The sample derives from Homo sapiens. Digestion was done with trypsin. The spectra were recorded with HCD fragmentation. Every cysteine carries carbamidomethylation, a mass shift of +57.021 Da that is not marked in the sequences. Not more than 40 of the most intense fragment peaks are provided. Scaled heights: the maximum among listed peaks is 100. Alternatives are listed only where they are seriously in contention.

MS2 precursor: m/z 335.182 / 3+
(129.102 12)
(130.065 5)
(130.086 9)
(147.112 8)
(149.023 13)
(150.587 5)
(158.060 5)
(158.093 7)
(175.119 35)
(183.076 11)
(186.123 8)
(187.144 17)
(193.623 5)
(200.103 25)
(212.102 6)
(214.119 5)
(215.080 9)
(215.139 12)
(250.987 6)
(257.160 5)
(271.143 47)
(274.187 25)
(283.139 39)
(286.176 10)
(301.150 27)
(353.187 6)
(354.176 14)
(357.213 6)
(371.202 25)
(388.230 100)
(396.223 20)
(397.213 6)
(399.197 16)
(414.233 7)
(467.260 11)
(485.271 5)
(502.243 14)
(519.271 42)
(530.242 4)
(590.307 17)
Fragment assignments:
y1 175.119
y2 274.187
y3 388.230
y4 519.271
y5 590.307
b2 200.103
b3 301.150
b4 414.233
b5 485.271
y1-NH3 158.093
y2-NH3 257.160
y3-NH3 371.202
y4-NH3 502.243
b2-NH3 183.076
b3-H2O 283.139
b4-H2O 396.223
b5-H2O 467.260
int(NV-CO) 186.123
int(TL-CO) 187.144
int(NV) 214.119
int(TL) 215.139
int(TLA) 286.176
Proposed peptide: AQTLAMNVR
Est. probability: 99%
Other possibilities: none
Mods: none; Calculated mass: 1002.5280 Da; Source protein: MHC class I polypeptide-related sequence A (MICA, Q29983); Residues: 158-166; Organism: Homo sapiens; Precursor neutral mass: 1002.524 Da